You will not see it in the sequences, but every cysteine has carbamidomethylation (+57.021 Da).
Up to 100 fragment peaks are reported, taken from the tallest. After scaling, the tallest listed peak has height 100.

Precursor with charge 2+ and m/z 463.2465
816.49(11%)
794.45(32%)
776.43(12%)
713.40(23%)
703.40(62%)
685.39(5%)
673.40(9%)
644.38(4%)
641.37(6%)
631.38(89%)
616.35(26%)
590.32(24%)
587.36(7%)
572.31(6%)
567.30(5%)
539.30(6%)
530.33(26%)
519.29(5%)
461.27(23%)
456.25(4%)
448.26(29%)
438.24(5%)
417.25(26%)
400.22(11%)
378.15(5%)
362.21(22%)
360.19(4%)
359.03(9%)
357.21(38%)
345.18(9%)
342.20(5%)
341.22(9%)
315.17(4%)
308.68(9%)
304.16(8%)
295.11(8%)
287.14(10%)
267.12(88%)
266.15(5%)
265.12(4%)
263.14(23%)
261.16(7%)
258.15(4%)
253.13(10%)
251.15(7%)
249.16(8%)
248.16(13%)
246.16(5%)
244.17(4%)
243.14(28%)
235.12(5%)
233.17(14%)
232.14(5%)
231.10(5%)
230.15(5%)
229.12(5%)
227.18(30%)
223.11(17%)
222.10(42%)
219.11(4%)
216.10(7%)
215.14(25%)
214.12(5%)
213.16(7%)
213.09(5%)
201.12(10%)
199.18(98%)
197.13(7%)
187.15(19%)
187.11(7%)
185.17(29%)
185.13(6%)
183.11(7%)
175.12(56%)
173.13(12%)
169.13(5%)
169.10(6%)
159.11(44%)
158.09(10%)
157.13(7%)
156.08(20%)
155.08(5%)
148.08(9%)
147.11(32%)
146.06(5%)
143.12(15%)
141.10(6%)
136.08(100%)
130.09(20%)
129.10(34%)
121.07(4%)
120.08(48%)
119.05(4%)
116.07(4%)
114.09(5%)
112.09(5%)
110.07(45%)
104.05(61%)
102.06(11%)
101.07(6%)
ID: MYTIIER
Reliability: confident
Modifications: none
Chemical formula: C41H68N10O12S
Intensity explained: 32%
Backbone bonds with an ion: 6 of 6
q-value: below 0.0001
Source protein: Uncharacterized protein (CAALFM_C402330CA, Q5AF36)
Position in protein: 1-7
Organism: Candida albicans
Observed mass: 924.478 Da
Ion assignments:
imm(E)	102.06
imm(M)	104.05
imm(R-NH3)	112.09
imm(Y)	136.08
y1-NH3	158.09
y1	175.12
a2	267.12
y2-NH3	287.14
b2	295.11
y2	304.16
b3-H2O	378.15
y3-NH3	400.22
y3	417.25
y4	530.33
y5	631.38
y6-H2O	776.43
y6	794.45

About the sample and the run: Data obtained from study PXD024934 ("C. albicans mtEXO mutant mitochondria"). This one is from Candida albicans. Conditions of this sample: material: isolated mitochondria; extract: FASP trypsin digest. Enzyme used for proteolysis: trypsin. Instrument: LTQ Orbitrap Elite; fragmentation: HCD.